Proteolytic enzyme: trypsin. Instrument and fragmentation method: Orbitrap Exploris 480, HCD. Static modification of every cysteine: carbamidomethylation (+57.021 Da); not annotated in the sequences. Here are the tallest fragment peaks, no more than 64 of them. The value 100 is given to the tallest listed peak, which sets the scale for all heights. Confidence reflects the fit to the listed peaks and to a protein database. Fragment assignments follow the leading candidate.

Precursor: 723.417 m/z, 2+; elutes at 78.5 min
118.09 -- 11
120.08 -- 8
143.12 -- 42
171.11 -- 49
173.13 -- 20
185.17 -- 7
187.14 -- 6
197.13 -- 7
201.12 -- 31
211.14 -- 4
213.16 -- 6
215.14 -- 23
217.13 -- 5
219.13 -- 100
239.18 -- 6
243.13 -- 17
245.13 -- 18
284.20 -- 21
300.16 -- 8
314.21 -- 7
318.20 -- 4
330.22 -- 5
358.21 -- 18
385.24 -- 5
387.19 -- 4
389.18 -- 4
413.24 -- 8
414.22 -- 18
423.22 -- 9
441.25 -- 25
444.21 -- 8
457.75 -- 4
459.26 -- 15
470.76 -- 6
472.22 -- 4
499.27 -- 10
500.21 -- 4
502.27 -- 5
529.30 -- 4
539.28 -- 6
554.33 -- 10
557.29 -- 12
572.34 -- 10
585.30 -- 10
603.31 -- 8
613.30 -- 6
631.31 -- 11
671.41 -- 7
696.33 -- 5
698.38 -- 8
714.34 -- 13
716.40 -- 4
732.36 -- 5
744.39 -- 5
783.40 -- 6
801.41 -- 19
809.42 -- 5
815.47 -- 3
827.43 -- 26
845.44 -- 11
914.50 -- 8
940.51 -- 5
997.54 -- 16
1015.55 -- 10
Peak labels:
y1 118.09
y2 219.13
y3 318.20
b2 171.11
b3 284.20
b4 413.24
b6 557.29
b8 801.41
b9 914.50
b10 1015.55
y2-H2O 201.12
b6-H2O 539.28
b8-H2O 783.40
b10-H2O 997.54
a2 143.12
a4 385.24
a6 529.30
int. VI-CO 185.17
int. IT-CO 187.14
int. IT-H2O 197.13
int. VI 213.16
int. IT 215.14
int. PF-CO 217.13
int. IE 243.13
int. PF 245.13
int. IEG 300.16
int. TLV 314.21
int. PFI 358.21
int. IEGS 387.19
int. GSPF 389.18
int. PFIT 459.26
int. PFITL 572.34
int. PFITLV 671.41
imm. F 120.08
Call: AVIEGSPFITLVTV
Assignment confidence: secure
Other contenders: n/a
Share of listed intensity explained: 67%
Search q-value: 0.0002
Precursor neutral mass: 1444.819 Da
Peptide ends: one end was not made by the enzyme
Order not shown by the fragments: A1-V2, G5-S6, P7-F8